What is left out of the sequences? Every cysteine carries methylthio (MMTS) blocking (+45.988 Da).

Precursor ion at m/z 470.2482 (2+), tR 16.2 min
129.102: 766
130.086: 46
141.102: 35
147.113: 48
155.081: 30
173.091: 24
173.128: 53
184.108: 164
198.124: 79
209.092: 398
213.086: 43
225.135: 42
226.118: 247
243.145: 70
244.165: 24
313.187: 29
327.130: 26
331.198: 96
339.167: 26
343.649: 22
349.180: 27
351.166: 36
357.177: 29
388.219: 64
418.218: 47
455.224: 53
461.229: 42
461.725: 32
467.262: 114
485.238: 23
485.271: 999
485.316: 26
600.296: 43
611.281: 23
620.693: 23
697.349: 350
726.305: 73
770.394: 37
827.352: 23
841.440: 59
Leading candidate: NKPDPGPSK (0.99)
Chemical formula: C40H66N12O14; Precursor error: -0.3 ppm; Explained intensity: 70%; Bond coverage: 6 of 8; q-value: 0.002; Source protein: Uncharacterized protein (AXG93_2997s1090, A0A176VSB4); Protein positions: 196-204; Measured neutral mass: 938.482 Da; Specificity: one end was not made by the enzyme
Fragment assignments: 147.11: y1 | 331.20: y3 | 388.22: y4 | 485.27: y5 | 600.30: y6 | 697.35: y7 | 349.18: y7++ | 243.15: b2 | 455.22: b4 | 129.10: y1-H2O | 130.09: y1-NH3 | 313.19: y3-H2O | 467.26: y5-H2O | 225.14: b2-H2O | 226.12: b2-NH3 | 155.08: int. PG | 213.09: int. PD | 339.17: int. PGPS

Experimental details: The sample originates from Marchantia polymorpha. Proteins were subjected to digestion with trypsin. Which instrument and fragmentation? Orbitrap Exploris 480 and HCD.